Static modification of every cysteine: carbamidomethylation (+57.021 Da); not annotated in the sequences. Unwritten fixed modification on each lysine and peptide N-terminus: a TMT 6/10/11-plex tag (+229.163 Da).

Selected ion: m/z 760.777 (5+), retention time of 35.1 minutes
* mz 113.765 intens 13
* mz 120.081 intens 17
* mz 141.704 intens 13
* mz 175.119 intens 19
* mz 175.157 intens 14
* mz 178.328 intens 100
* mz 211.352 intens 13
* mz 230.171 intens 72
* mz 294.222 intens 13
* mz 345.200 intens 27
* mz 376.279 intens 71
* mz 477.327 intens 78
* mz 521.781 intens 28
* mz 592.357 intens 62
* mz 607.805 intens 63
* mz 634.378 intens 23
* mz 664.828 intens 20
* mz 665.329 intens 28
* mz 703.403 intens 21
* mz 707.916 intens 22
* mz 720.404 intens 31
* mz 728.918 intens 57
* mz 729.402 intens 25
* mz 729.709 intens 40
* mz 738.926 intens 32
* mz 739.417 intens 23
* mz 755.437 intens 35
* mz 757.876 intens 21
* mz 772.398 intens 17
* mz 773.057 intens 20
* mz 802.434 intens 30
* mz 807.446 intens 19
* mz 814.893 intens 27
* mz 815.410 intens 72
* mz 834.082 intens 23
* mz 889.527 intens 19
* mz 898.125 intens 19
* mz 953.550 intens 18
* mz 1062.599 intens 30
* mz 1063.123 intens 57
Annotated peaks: 376.279: y1, 477.327: y2, 592.357: y3, 807.446: y5, 345.200: b1, 521.781: b8++, 607.805: b10++, 664.828: b11++, 120.081: immonium F, 230.171: tag ion, 665.329: b11++ isotope
Call: DSRPSQAAGDNQGDEAKEQTFSGGTSQDTK
Confidence in the match: 90%
Modified residues: only the fixed ones
Chemical formula: C147[13C]12H254N43[15N]3O61
Theoretical neutral mass: 3798.8501 Da
Explained intensity: 36%
Backbone bonds with an ion: 8 of 29
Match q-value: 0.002
Protein match: Thyroid hormone receptor-associated protein 3 (THRAP3, Q9Y2W1)
Position in protein: 186-215
Species: Homo sapiens
Precursor neutral mass: 3798.849 Da
Residues the ladder does not order: S2-A8, G9-D10, Q12-T25, S26-Q27

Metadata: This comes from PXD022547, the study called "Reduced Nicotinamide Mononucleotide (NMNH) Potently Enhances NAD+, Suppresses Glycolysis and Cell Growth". The biological material was derived from Homo sapiens. The sample was digested using trypsin. Peptides were fragmented with HCD and the spectra were recorded on Orbitrap Fusion Lumos.